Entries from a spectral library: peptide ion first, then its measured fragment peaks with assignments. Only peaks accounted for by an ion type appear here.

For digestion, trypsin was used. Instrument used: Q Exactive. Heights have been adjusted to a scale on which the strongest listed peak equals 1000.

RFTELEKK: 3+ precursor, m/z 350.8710
101.108  39 Imm-K | 102.056  367 Imm-E
112.087  95 Imm-R-NH3 | 120.081  93 Imm-F
129.103  1000 y1-H2O | 129.595  31 y2-NH3²⁺
130.087  270 y1-NH3 | 147.113  367 y1
194.111  34 b3-H2O²⁺ | 275.207  124 y2
276.181  120 a2 | 304.178  271 b2
377.230  121 a3 | 386.241  73 y3-H2O
387.215  110 b3-H2O | 404.250  65 y3
405.224  233 b3 | 506.271  146 a4
517.333  53 y4 | 534.269  202 b4
Reliability: 99%